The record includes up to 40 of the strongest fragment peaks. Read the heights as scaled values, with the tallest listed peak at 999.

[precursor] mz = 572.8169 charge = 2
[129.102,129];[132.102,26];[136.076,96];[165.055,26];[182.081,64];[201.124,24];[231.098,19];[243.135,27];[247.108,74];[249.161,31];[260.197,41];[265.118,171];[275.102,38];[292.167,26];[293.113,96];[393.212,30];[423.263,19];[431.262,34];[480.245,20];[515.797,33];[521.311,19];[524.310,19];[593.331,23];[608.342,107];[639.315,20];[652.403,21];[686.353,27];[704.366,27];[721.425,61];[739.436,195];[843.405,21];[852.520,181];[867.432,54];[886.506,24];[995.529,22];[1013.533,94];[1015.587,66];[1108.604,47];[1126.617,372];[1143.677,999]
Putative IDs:
#1 EYISKTYKI: 99%
Bond coverage: 8 of 8 | Protein: Nucleolar GTP-binding protein 2 (GNL2, Q13823) | Taxon: Homo sapiens | Neutral mass: 1143.619 Da
Peak labels:
[129.102,129] (?);[132.102,26] (y1);[136.076,96] (immonium Y);[165.055,26] (?);[182.081,64] (?);[201.124,24] (?);[231.098,19] (?);[243.135,27] (?);[247.108,74] (?);[249.161,31] (?);[260.197,41] (y2);[265.118,171] (a2);[275.102,38] (b2-H2O);[292.167,26] (?);[293.113,96] (b2);[393.212,30] (int KTY);[423.263,19] (y3);[431.262,34] (?);[480.245,20] (int SKTY);[515.797,33] (?);[521.311,19] (int KTYK);[524.310,19] (y4);[593.331,23] (?);[608.342,107] (?);[639.315,20] (?);[652.403,21] (y5);[686.353,27] (?);[704.366,27] (b6-H2O);[721.425,61] (y6-H2O);[739.436,195] (y6);[843.405,21] (?);[852.520,181] (y7);[867.432,54] (b7-H2O);[886.506,24] (?);[995.529,22] (b8-H2O);[1013.533,94] (b8);[1015.587,66] (y8);[1108.604,47] (?);[1126.617,372] (?);[1143.677,999] (?)

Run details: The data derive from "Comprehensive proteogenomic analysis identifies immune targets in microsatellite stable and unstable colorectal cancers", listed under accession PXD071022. The analysed material came from Homo sapiens. Experimental condition: material: primary tumor tissue (large intestine); clinical group: colorectal adenocarcinoma; extract: HLA class I peptides (W6/32 immunoprecipitation). Enzyme field: none; sample not digested. MS used: Orbitrap Ascend.